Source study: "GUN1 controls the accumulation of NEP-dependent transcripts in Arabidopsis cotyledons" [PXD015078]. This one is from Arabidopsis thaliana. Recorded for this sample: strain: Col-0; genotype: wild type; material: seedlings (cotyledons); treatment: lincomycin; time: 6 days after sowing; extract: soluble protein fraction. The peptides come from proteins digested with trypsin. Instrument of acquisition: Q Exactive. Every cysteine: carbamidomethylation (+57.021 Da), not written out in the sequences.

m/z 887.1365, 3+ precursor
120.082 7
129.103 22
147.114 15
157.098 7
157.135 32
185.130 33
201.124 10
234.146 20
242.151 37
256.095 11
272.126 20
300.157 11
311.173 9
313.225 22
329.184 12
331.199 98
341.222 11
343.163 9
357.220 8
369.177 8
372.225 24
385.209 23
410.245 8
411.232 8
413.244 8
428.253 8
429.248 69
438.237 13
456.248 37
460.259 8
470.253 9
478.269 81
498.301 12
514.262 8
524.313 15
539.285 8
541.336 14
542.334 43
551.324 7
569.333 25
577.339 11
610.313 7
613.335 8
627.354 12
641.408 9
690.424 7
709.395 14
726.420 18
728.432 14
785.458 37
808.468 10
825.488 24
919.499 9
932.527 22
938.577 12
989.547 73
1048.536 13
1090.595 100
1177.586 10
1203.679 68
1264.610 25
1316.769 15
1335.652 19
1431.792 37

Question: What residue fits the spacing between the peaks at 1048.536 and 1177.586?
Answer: Peak-to-peak difference 129.050; matches glutamate (E), residue mass 129.043.

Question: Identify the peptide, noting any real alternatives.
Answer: ISQLNAVVLGESLASEENDLVFPSK (99%)

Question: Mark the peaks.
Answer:
y1 +K	147.114
y2 +S	234.146
y3 +P	331.199
y4 +F	478.269
y5 +V	577.339
y6 +L	690.424
y8 +ND	919.499
y9 +E	1048.536
y10 +E	1177.586
y11 +S	1264.610
y12 +A	1335.652
b2 +IS	201.124
b3 +Q	329.184
b6 +LNA	627.354
b7 +V	726.420
b8 +V	825.488
b9 +L	938.577
y1-H2O	129.103
y3-H2O++	157.098
y4-H2O	460.259
b3-H2O	311.173
b5-NH3	539.285
b7-NH3	709.395
b8-NH3	808.468
LGE internal	300.157
NDL internal	343.163
F immonium	120.082